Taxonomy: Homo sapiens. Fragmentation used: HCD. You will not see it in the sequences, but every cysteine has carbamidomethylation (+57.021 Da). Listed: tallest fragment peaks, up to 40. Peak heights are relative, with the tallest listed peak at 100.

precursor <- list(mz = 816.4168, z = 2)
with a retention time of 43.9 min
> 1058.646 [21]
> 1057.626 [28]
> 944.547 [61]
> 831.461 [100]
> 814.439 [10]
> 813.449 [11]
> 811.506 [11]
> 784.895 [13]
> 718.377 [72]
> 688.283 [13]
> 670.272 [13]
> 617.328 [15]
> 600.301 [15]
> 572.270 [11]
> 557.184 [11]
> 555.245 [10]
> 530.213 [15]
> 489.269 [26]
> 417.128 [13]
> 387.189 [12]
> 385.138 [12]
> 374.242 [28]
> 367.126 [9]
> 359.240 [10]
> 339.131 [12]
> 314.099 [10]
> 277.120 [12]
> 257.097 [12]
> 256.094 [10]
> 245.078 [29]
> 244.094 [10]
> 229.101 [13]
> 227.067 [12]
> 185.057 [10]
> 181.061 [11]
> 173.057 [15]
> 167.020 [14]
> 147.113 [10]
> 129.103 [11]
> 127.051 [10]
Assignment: GDEDSALILTQDNLK [very likely, 90%]
Modifications: none; Elemental formula: C68H114N18O28; Precursor mass error: +8.6 ppm; Protein match: Phosphatidylinositol-3-phosphate phosphatase MTMR7 (MTMR7, Q9Y216); Residues: 597-611; Taxon: Homo sapiens; Residues whose order the peaks leave open: G1-D2, E3-D4, S5-A6, N13-L14
Explained peaks:
> 1058.646 [21] none
> 1057.626 [28] y9
> 944.547 [61] y8
> 831.461 [100] y7
> 814.439 [10] y7-NH3
> 813.449 [11] y7-H2O
> 811.506 [11] none
> 784.895 [13] none
> 718.377 [72] y6
> 688.283 [13] b7
> 670.272 [13] b7-H2O
> 617.328 [15] y5
> 600.301 [15] y5-NH3
> 572.270 [11] none
> 557.184 [11] b6-H2O
> 555.245 [10] none
> 530.213 [15] none
> 489.269 [26] y4
> 417.128 [13] b4
> 387.189 [12] DSAL internal
> 385.138 [12] none
> 374.242 [28] y3
> 367.126 [9] none
> 359.240 [10] none
> 339.131 [12] none
> 314.099 [10] none
> 277.120 [12] none
> 257.097 [12] none
> 256.094 [10] none
> 245.078 [29] DE internal
> 244.094 [10] QD internal
> 229.101 [13] none
> 227.067 [12] DE-H2O internal
> 185.057 [10] none
> 181.061 [11] none
> 173.057 [15] b2
> 167.020 [14] none
> 147.113 [10] y1
> 129.103 [11] y1-H2O
> 127.051 [10] none